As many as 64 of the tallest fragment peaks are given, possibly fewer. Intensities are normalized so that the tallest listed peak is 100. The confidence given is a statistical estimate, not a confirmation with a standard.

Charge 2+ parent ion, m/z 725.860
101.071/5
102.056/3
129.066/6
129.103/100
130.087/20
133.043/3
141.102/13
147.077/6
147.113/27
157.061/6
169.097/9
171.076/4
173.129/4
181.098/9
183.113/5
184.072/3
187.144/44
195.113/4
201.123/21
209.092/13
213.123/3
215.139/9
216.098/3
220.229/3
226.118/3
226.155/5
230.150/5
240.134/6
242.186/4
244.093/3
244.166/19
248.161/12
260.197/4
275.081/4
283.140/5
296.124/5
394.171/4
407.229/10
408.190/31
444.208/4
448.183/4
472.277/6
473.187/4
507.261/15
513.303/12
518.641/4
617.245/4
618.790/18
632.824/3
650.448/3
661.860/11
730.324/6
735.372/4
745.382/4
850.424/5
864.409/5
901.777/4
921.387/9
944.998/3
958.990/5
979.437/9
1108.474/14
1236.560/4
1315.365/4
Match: TLKEDEDIVC[Carbamidomethyl]TK, probability 99%
Modified residues: carbamidomethylation on C10
Chemical formula: C60H103N15O24S
Theoretical neutral mass: 1449.7021 Da
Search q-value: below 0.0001
Source protein: Proliferation marker protein Ki-67 (Mki67, E9PVX6)
Protein's organism: Mus musculus
Order taken from the database: T1-L2, D7-I8
Peak annotations:
  147.113 y1
  248.161 y2
  408.190 y3
  507.261 y4
  735.372 y6
  864.409 y7
  979.437 y8
  1108.474 y9
  1236.560 y10
  618.790 y10^2
  215.139 b2
  472.277 b4
  129.103 y1-H2O
  130.087 y1-NH3
  230.150 y2-H2O
  187.144 a2
  473.187 internal DEDI
  102.056 imm E
  133.043 imm C(cam)

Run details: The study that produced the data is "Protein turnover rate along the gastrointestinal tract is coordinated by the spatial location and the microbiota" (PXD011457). The material is from Mus musculus. Sample conditions: fraction: SAX fraction pH 11. The digest was prepared with trypsin. The fragmentation method was HCD.